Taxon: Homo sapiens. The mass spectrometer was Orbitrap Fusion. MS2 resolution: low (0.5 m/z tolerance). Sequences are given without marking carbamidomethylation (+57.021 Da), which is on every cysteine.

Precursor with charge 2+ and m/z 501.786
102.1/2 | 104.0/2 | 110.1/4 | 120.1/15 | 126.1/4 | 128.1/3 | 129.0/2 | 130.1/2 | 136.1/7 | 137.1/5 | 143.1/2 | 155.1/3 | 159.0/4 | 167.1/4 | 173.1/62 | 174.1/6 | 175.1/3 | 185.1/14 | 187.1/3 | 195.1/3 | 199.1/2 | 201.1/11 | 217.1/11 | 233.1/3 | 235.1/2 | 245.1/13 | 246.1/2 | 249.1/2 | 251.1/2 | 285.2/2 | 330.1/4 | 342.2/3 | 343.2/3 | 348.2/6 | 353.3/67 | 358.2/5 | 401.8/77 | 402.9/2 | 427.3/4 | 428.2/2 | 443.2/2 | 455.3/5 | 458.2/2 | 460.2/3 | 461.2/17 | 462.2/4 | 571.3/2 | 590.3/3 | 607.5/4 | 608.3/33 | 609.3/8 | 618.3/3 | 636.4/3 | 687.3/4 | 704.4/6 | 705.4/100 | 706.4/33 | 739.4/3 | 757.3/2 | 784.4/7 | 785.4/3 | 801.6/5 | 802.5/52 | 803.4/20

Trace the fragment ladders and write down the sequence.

For the precursor at m/z 501.786 in charge state 2+, the neutral mass is 1001.557 Da.

The y series is read from the C-terminus and starts from water plus a proton (19.018):
y ion 185.1: +166.1 = an unresolved gap
y ion 348.2: +163.1 = Y
y ion 461.2: +113.0 = L/I
y ion 608.3: +147.1 = F
y ion 705.4: +97.1 = P
y ion 802.5: +97.1 = P
How far from the last y ion to MH+? 200.1 = perhaps A + E, or L/I + S, or T + V (order unknown)

Reading, N- to C-terminus: <gap 200.1>PPFLY<gap 166.1> (unresolved stretches are given as masses). Each L may be isoleucine.

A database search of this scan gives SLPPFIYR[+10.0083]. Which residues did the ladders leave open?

The gap of 200.1 is SL, calculated 200.116.
The gap of 166.1 is R[+10.0083], calculated 166.109.
Whole peptide: calculated 1001.557 Da, measured 1001.557.

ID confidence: 0.99
Ion assignments: Imm-F = 120.1, Imm-Y = 136.1, y1-H2O = 167.1, a2 = 173.1, y1 = 185.1, b2 = 201.1, y2-H2O = 330.1, y2 = 348.2, y5^2 = 353.3, y6^2 = 401.8, y3-H2O = 443.2, y3 = 461.2, y3 isotope = 462.2, y4-H2O = 590.3, y4 = 608.3, y4 isotope = 609.3, y5-H2O = 687.3, y5 = 705.4, y5 isotope = 706.4, y6-H2O = 784.4, y6 = 802.5, y6 isotope = 803.4